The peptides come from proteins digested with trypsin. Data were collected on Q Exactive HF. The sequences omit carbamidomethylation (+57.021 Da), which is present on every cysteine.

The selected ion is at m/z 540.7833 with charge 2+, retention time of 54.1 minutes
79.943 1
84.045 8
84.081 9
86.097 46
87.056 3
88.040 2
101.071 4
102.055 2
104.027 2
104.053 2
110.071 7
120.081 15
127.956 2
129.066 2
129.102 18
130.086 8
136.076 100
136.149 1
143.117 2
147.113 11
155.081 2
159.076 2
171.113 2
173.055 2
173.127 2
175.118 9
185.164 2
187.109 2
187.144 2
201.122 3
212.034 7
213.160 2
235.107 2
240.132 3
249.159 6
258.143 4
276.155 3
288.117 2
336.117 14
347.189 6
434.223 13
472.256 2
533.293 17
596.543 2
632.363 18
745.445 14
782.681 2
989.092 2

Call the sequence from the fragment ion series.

The neutral mass calculated from the precursor m/z 540.7833 and charge 2+ is 1079.552 Da.

Here is the y series, read from the C-terminus and starting from water plus a proton (19.018):
y1 147.113: +128.095 = K
y2 276.155: +129.042 = E
y3 347.189: +71.034 = A
y4 434.223: +87.034 = S
y5 533.293: +99.070 = V
y6 632.363: +99.070 = V
y7 745.445: +113.082 = L/I
Beyond the last y ion, up to the whole peptide (MH+): 335.11 = residues left unassigned

Take a proton (1.007) as the start and read the b series from the N-terminus:
b2 173.055: +172.048 = a gap that may be D + G (this step gives no order)
b3 336.117: +163.062 = Y

Combined: [gap 172.048]YLVVSAEK. These steps give only the mass of each gap. L is written for L/I.

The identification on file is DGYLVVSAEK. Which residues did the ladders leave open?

172.048 Da is DG, whose residues add up to 172.048.
The peptide's calculated mass is 1079.550 Da.

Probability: 99%
What each peak is: 84.045 -> immonium E-H2O; 84.081 -> immonium K-NH3; 86.097 -> immonium L/I; 88.040 -> a_1; 102.055 -> immonium E; 129.102 -> y_1-H2O; 130.086 -> y_1-NH3; 136.076 -> immonium Y; 147.113 -> y_1; 159.076 -> int(SA); 173.055 -> b_2; 185.164 -> int(LV-CO); 187.109 -> int(VS); 213.160 -> int(LV); 258.143 -> y_2-H2O; 276.155 -> y_2; 288.117 -> int(SAE); 336.117 -> b_3; 347.189 -> y_3; 434.223 -> y_4; 533.293 -> y_5; 632.363 -> y_6; 745.445 -> y_7